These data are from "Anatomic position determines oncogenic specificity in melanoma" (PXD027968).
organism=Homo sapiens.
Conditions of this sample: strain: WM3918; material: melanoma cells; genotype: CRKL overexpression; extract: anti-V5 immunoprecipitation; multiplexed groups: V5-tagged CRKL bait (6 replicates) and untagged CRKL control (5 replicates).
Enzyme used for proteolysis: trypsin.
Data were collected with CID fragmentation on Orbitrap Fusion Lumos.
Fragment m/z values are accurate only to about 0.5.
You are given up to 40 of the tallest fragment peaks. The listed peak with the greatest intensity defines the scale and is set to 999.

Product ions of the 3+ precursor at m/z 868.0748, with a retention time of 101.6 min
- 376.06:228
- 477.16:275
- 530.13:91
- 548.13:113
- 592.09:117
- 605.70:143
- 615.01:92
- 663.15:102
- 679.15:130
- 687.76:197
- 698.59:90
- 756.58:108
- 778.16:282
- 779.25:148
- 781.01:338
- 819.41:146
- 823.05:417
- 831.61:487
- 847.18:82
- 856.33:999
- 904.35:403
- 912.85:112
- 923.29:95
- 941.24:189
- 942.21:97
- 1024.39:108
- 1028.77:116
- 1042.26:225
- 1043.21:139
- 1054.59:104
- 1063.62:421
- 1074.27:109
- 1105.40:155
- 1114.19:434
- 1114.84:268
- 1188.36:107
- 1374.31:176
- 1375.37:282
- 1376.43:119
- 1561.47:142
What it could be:
1) [TMT6plex]-QYANDNGVD[Dehydrated]GEWTYDDATK[TMT6plex] (confidence 0.40)
2) [TMT6plex]-QYANDNGVDGE[Dehydrated]WTYDDATK[TMT6plex] (confidence 0.25)
3) [TMT6plex]-QYAND[Dehydrated]NGVDGEWTYDDATK[TMT6plex] (confidence 0.20)
Localization is not certain.
Protein match: Immunoglobulin G-binding protein G (spg, P06654)
Protein positions: 258-276
Precursor neutral mass: 2601.203 Da
Peaks accounted for, assuming the first: 376.06: y1 | 477.16: y2 | 530.13: y3-18 | 548.13: y3 | 592.09: b3 | 663.15: y4 | 679.15: y9^2 | 687.76: b11^2 | 698.59: y10-18^2 | 756.58: y11^2 | 778.16: y5 | 779.25: y5 13C | 781.01: b12^2 | 831.61: b13^2 | 912.85: b14^2 | 923.29: y6-18 | 941.24: y6 | 942.21: y6 13C | 1024.39: y7-18 | 1042.26: y7 | 1043.21: y7 13C | 1063.62: b17^2 | 1074.27: b8-17 | 1114.19: b18^2 | 1188.36: b9 | 1374.31: b11